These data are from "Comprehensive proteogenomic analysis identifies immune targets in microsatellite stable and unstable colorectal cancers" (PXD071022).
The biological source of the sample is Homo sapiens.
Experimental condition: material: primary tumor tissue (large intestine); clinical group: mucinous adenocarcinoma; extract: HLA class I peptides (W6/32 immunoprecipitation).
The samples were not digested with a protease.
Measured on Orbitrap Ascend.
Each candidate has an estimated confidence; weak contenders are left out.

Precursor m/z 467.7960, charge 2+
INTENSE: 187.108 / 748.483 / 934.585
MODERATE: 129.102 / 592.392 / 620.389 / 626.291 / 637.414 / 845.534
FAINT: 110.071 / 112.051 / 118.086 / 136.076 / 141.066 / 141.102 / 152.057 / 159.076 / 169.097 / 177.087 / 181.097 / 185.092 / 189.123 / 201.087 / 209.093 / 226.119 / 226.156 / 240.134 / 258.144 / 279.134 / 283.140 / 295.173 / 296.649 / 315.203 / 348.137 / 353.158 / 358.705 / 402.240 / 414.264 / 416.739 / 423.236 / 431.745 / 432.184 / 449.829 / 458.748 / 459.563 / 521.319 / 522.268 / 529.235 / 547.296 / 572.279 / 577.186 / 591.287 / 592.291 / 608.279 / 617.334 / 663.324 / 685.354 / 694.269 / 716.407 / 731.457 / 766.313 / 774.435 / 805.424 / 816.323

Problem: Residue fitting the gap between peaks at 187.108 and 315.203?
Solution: A residue mass of 128.095, that of lysine (K), matches the observed gap of 128.095.

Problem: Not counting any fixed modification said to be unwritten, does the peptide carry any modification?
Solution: None.

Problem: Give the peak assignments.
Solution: 169.097 -> y2-H2O | 187.108 -> y2 | 226.156 -> KP internal | 315.203 -> y3 | 521.319 -> b5 | 592.392 -> a6 | 620.389 -> b6 | 731.457 -> b7-NH3 | 748.483 -> b7 | 845.534 -> b8 | 934.585 -> precursor

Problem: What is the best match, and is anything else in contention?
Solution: RPPVAVKPA
Probability: 98%